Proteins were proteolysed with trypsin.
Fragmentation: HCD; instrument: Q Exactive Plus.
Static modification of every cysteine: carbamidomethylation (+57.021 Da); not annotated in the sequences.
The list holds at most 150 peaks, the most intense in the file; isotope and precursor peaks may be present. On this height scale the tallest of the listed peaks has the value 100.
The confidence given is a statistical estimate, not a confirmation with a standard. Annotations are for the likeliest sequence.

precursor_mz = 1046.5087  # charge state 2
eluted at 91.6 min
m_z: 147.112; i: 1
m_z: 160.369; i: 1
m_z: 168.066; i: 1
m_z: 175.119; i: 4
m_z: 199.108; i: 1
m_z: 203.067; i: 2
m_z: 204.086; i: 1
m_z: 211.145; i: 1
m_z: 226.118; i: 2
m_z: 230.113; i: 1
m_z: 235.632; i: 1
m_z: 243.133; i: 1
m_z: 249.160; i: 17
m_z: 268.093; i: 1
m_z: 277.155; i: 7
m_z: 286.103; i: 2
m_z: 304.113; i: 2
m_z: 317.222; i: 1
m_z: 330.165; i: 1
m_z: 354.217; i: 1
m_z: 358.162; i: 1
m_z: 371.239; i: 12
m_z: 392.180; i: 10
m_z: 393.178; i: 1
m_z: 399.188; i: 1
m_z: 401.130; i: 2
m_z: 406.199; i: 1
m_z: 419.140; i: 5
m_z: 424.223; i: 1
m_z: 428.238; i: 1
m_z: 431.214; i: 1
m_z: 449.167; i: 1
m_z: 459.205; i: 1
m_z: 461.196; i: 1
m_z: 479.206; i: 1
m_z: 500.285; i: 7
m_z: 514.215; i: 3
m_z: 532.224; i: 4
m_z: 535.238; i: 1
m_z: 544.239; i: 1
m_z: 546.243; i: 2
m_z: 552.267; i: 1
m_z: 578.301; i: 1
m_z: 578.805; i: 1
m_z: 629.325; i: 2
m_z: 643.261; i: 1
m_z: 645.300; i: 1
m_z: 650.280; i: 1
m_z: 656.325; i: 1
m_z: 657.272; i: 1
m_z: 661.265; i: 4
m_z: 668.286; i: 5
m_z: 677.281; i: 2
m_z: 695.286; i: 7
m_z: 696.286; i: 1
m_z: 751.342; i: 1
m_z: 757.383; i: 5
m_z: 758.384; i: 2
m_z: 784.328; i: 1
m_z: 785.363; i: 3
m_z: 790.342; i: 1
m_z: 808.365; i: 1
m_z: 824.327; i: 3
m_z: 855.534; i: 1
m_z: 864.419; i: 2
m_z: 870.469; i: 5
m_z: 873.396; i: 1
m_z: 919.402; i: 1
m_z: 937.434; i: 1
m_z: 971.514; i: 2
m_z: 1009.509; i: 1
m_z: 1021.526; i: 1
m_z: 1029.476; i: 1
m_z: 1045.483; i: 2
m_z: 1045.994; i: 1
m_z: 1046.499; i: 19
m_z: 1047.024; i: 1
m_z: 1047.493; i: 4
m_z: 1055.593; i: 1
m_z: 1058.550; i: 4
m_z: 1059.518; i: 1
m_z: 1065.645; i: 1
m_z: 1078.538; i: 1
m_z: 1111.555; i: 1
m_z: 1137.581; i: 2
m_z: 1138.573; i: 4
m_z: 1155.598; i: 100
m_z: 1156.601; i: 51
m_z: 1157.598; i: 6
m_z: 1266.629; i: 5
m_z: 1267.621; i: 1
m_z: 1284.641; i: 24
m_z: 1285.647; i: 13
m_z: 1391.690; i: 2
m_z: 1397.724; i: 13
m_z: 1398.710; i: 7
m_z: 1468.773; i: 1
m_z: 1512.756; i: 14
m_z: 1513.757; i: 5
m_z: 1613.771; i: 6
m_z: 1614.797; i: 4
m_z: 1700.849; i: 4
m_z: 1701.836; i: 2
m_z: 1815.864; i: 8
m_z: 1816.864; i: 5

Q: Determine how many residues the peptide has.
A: It has 18 residues.

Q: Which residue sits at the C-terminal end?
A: That is arginine (R).

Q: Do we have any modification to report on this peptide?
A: No.

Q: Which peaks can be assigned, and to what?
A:
175.119	y1 +R
371.239	y3 +PV
500.285	y4 +E
629.325	y5 +E
757.383	y6 +Q
870.469	y7 +L
971.514	y8 +T
1058.550	y9 +S
1155.598	y10 +P
578.301	y10(2+)
1284.641	y11 +E
1397.724	y12 +L
1512.756	y13 +D
1700.849	y15 +ST
1815.864	y16 +D
277.155	b2 +YI
392.180	b3 +D
479.206	b4 +S
695.286	b6 +TD
808.365	b7 +L
354.217	y3-NH3
1137.581	y10-H2O
1138.573	y10-NH3
1266.629	y11-H2O
461.196	b4-H2O
677.281	b6-H2O
919.402	b8-H2O
249.160	a2
1046.499	prec(2+)
203.067	DS internal
243.133	LE internal
286.103	DST-H2O internal
304.113	DST internal
330.165	TDL internal
358.162	DLE internal
419.140	DSTD internal
459.205	TDLE internal
656.325	PSTLQE internal
696.286	b6 13C
758.384	y6 13C
1156.601	y10 13C
1157.598	y10 13C2
1285.647	y11 13C
1513.757	y13 13C
1816.864	y16 13C

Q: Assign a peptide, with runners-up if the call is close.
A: YIDSTDLEPSTLQEEPVR
How sure: 0.99

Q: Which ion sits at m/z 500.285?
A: Assignment for m/z 500.285: y4, i.e. the last 4 residues (EPVR), charge 1+.

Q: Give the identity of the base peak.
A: The peak at m/z 1155.598 comes from y10, that is, the last 10 residues (PSTLQEEPVR), charge 1+.

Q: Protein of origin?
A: CTP synthase 1 (Ctps1, P70698), residues 336 to 353.

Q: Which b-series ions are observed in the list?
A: b2, b3, b4, b6 and b7.